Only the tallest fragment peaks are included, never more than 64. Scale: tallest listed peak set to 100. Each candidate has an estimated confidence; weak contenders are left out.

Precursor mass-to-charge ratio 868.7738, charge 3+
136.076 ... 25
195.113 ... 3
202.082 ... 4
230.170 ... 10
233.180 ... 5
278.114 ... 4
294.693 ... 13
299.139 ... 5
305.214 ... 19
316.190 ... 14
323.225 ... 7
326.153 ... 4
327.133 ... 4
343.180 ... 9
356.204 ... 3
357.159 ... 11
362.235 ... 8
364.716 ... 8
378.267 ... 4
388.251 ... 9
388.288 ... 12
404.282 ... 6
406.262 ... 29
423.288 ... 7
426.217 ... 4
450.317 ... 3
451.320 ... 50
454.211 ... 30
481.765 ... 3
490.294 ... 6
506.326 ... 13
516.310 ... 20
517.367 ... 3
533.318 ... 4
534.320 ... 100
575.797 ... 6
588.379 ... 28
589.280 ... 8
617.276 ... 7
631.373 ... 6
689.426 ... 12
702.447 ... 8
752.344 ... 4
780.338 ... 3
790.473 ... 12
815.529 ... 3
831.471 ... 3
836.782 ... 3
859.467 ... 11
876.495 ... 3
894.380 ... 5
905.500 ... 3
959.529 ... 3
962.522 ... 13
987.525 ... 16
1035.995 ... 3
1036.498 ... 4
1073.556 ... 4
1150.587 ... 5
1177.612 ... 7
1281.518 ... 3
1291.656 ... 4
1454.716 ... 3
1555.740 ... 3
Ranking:
#1 [+304.2071]-TQPPMQYYNSQGDTTHK[+304.2071]	0.99
Chemical formula: C101[13C]14H176N26[15N]4O36S | Intensity explained: 75% | Bond coverage: 14 of 16 | Observed mass: 2603.300 Da | Order not fixed by the main ion series: P4-M5, S10-Q11
Interpreted peaks: 451.320 = y1 +K[+304.2071]; 588.379 = y2 +H; 294.693 = y2++; 689.426 = y3 +T; 790.473 = y4 +T; 905.500 = y5 +D; 962.522 = y6 +G; 481.765 = y6++; 1177.612 = y8 +SQ; 1291.656 = y9 +N; 1454.716 = y10 +Y; 1035.995 = y15++; 406.262 = b1 +[+304.2071]-T; 534.320 = b2 +Q; 631.373 = b3 +P; 859.467 = b5 +PM; 987.525 = b6 +Q; 1150.587 = b7 +Y; 1073.556 = y7-NH3; 516.310 = b2-H2O; 378.267 = a1; 506.326 = a2; 831.471 = a5; 959.529 = a6; 195.113 = internal-PP; 202.082 = internal-NS; 278.114 = internal-YN; 299.139 = internal-YY-CO; 326.153 = internal-PPM; 327.133 = internal-YY; 357.159 = internal-PMQ; 454.211 = internal-QPPM; 617.276 = internal-PPMQY; 780.338 = internal-PPMQYY; 136.076 = imm. Y; 305.214 = whole tag; 1036.498 = y15++ iso1

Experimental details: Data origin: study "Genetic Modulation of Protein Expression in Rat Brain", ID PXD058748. The analysed material came from Rattus norvegicus. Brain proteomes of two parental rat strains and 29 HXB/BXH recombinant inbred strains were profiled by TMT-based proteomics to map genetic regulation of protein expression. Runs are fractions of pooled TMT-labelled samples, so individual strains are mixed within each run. Recorded for this sample: material: whole brain. The digesting enzyme was trypsin. The instrument was Orbitrap Fusion, and the fragmentation method was HCD.